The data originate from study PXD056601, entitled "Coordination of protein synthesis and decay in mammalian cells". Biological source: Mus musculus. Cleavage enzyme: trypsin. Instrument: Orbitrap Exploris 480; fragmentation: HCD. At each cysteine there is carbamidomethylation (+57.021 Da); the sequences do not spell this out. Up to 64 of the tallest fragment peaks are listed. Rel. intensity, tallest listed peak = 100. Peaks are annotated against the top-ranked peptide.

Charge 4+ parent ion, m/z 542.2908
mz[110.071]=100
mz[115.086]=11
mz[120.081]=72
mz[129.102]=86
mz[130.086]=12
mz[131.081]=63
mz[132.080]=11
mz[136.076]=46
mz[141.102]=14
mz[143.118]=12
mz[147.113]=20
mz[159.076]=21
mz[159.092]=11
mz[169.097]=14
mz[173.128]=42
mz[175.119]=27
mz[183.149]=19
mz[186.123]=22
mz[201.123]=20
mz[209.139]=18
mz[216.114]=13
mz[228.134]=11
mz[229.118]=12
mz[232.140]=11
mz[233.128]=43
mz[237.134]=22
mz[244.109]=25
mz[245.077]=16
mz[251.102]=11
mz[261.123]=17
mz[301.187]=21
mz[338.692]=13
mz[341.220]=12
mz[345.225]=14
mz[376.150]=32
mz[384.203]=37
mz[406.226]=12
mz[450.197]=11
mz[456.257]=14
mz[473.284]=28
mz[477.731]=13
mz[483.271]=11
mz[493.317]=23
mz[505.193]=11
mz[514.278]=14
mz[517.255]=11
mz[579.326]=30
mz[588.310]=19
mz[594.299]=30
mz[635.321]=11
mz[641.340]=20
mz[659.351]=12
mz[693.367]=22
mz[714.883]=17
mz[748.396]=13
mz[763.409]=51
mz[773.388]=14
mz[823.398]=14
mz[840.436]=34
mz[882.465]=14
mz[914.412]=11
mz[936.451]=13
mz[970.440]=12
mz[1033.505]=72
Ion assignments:
110.071  Imm-H
120.081  Imm-F
131.081  a2
136.076  Imm-Y
159.076  b2
175.119  y1
186.123  GK internal
209.139  VH-CO internal
232.140  y2
233.128  PY-CO internal
237.134  VH internal
261.123  PY internal
345.225  y3
384.203  FVH internal
456.257  y4-NH3
473.284  y4
483.271  FVHV internal
517.255  y9²⁺
588.310  y5
641.340  b6
659.351  y6
714.883  y13²⁺
763.409  y14²⁺
773.388  y7
936.451  y8
1033.505  y9
Likeliest peptide: SAFVHVPPLGKPYNADQLGR - very strong, 99%
Modifications: none
Precursor mass error: -1.9 ppm
Explained intensity: 53%
Cleavages seen: 12 of 19
From protein: Pyroglutamyl-peptidase 1 (Pgpep1, Q9ESW8)
Protein positions: 164-183
Protein's organism: Mus musculus
Observed mass: 2165.134 Da
Order not shown by the fragments: S1-A2, F3-V6, P8-K11